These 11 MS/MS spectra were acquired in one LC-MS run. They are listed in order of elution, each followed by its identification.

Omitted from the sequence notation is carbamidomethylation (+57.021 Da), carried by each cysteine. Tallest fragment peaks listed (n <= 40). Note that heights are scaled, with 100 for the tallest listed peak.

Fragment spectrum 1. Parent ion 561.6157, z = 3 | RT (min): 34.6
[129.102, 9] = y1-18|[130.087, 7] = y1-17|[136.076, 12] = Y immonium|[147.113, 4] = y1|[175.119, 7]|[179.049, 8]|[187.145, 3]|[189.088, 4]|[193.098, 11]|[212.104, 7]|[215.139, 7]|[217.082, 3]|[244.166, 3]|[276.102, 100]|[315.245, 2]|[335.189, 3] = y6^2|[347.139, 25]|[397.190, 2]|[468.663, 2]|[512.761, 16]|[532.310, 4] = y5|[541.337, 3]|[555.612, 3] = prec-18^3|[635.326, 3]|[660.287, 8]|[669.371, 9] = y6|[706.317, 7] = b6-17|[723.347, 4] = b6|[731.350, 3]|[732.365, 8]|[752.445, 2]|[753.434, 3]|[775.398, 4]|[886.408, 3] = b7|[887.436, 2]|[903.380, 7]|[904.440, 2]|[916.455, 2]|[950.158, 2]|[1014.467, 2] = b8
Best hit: QERPPDYQHSAQVK
Reliability: 0.90
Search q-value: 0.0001
Protein's organism: Mus musculus
Order not shown by the fragments: Q1-D6, S10-V13

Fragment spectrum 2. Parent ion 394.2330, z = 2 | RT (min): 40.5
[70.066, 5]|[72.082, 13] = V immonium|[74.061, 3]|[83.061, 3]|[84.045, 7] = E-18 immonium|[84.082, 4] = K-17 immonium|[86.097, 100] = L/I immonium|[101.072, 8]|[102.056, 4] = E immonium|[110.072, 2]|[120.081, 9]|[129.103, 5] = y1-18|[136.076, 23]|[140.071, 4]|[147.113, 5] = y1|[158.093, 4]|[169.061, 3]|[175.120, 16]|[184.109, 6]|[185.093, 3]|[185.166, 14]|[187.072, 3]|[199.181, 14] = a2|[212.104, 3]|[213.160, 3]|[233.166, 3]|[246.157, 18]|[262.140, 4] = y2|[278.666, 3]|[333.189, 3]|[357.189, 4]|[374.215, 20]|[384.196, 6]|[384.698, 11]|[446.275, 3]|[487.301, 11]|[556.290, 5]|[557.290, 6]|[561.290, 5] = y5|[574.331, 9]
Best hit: LIEAVDK
Reliability: 0.90
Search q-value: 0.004
Protein's organism: Mus musculus
Order not shown by the fragments: E3-V5

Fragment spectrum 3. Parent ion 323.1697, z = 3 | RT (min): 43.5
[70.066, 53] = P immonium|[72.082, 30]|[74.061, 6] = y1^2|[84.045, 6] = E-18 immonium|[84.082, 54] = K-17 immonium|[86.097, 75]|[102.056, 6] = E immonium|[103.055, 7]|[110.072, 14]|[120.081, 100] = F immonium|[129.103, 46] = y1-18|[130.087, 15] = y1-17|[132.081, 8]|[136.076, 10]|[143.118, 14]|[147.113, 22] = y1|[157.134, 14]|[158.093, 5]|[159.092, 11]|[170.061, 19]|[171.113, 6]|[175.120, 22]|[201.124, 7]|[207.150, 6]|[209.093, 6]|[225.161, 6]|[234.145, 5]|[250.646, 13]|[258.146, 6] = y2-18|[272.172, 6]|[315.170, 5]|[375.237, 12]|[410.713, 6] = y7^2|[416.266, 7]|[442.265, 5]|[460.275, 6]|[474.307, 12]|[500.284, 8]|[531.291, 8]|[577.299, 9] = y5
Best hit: FDKGPFEK
Reliability: 0.90
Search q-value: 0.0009
Protein's organism: Mus musculus
Order not shown by the fragments: D2-K3, G4-E7

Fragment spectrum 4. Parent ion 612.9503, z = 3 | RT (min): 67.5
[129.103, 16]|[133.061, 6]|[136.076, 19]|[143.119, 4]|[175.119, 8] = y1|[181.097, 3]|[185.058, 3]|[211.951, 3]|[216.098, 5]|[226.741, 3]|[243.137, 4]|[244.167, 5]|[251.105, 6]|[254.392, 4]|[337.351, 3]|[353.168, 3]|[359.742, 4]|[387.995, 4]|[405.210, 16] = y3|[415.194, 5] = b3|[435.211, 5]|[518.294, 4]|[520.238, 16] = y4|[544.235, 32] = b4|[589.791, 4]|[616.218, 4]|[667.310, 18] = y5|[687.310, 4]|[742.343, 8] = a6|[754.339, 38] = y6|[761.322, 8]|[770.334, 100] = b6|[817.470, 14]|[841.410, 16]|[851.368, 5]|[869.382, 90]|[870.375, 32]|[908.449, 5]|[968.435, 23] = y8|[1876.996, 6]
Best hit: REEEPEVVDSFDTER
Reliability: 0.99
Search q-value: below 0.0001
Protein's organism: Mus musculus
Order not shown by the fragments: R1-E3, P5-E6, V8-D9, T13-E14

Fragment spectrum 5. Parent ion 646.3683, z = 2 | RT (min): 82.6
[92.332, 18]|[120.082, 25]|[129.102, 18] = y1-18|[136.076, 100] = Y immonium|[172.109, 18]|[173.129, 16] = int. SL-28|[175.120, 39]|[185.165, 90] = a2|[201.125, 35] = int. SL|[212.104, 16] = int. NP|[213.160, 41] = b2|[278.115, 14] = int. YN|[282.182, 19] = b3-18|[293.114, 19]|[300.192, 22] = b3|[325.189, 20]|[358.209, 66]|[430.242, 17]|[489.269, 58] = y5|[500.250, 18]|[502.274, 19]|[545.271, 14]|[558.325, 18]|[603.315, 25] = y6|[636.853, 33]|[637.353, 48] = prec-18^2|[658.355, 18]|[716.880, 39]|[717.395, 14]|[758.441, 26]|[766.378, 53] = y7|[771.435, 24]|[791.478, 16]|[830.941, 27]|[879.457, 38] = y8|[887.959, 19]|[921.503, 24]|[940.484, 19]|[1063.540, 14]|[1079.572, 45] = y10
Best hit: LVSLLYNPSGTK
Reliability: 0.99
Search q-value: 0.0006
Order not shown by the fragments: L1-V2, P8-K12

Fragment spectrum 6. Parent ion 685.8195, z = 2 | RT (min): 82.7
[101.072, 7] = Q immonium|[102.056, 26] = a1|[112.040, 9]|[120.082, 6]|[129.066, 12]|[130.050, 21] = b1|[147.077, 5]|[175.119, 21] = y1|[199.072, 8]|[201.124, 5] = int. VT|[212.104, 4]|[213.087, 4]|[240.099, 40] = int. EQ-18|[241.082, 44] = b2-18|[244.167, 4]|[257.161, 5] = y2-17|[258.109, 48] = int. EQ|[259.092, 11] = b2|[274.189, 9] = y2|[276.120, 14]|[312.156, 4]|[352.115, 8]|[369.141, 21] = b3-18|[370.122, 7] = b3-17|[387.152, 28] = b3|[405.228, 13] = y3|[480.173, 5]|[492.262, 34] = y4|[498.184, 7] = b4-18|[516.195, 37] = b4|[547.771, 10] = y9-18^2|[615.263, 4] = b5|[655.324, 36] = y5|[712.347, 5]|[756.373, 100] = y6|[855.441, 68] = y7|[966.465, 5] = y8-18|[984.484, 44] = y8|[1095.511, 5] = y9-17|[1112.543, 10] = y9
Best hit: (ac)-SEQEVTYSMVR
Reliability: 0.99
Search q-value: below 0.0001
Order not shown by the fragments: none

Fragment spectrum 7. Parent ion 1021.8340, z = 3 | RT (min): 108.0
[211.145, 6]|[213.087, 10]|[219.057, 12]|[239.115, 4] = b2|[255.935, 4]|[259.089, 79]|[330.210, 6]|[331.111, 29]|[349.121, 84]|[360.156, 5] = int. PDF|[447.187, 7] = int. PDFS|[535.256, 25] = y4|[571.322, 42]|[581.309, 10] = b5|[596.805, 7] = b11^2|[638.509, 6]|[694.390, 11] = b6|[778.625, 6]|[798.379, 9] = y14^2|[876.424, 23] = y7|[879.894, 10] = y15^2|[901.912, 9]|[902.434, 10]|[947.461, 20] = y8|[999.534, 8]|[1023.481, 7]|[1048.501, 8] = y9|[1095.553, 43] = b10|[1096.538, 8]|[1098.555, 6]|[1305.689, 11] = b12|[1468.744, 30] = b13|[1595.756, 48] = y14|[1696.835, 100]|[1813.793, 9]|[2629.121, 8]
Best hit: THTLQLANTDPLYPDFSTTANNICIDK
Reliability: 0.90
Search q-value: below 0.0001
Protein's organism: Mus musculus
Order not shown by the fragments: T1-H2, T3-Q5, A7-D10, P14-T18, N21-I23, C24-K27

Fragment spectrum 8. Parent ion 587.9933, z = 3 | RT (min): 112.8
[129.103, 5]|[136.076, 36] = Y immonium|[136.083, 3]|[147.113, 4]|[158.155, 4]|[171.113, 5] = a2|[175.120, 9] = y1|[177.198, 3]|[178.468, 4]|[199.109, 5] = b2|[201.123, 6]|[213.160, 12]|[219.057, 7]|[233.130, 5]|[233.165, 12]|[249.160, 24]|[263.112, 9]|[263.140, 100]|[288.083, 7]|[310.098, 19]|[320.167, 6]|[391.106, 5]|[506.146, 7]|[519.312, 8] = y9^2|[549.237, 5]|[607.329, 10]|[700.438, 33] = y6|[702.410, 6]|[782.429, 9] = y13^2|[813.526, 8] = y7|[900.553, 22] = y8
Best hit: TPYLYSHSILGLLER
Reliability: 0.90
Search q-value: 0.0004
Protein's organism: Mus musculus
Order not shown by the fragments: T1-P2, Y3-S6, L10-E14

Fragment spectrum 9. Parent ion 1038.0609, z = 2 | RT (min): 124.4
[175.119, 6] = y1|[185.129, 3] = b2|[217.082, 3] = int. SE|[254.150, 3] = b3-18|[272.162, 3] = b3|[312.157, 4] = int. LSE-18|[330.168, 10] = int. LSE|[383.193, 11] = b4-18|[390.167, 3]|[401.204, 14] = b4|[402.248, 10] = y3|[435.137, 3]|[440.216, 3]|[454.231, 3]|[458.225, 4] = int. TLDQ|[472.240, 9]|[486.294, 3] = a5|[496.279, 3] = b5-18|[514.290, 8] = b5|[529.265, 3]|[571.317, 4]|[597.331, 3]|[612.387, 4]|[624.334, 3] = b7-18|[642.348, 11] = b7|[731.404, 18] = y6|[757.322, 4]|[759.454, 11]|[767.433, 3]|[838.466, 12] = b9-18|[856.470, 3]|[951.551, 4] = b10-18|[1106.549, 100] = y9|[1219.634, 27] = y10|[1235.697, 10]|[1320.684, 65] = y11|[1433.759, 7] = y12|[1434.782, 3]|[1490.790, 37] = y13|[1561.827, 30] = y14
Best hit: ALSEIAGITLPYDTLDQVR
Reliability: 0.99
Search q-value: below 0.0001
Protein's organism: Mus musculus
Order not shown by the fragments: A1-L2, P11-D13, T14-D16, Q17-V18

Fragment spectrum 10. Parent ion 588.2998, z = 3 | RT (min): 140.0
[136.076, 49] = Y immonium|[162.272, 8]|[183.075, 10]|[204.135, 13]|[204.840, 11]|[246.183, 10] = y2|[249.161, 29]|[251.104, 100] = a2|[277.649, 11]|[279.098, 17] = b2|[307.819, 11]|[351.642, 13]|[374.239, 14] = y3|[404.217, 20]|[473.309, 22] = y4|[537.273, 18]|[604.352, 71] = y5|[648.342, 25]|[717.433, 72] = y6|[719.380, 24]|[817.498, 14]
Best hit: DYFSTFGEVLMVQVK
Reliability: 0.90
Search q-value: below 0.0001
Protein's organism: Mus musculus
Order not shown by the fragments: D1-Y2, F3-V9, V14-K15

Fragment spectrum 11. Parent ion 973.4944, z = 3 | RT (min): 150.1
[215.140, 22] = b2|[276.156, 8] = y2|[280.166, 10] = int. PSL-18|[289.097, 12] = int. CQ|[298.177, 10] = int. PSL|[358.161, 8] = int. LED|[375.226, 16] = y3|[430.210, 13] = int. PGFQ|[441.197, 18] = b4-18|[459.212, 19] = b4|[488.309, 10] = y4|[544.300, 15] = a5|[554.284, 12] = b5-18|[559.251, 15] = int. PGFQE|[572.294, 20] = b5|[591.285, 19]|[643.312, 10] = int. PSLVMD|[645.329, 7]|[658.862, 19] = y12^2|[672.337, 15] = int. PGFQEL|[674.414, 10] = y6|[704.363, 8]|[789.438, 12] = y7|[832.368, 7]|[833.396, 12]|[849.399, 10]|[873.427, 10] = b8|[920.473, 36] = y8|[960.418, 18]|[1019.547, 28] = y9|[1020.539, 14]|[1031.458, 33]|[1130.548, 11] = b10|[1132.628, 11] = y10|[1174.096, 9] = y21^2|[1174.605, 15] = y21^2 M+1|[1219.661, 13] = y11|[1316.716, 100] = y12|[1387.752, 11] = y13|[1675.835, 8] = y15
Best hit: TLEDLPGFQELCQAPSLVMDSVIVEK
Reliability: 0.99
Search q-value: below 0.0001
Protein's organism: Mus musculus
Order not shown by the fragments: T1-L2, E3-D4, P6-F8, Q9-E10, C12-Q13, S21-V22, E25-K26

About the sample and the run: The sample was prepared from Mus musculus. Recorded for this sample: strain: EL4; tumor type: T cell lymphoma; extract: membrane-enriched fraction. Digestion protease: trypsin. Spectra were recorded on Q Exactive using HCD fragmentation.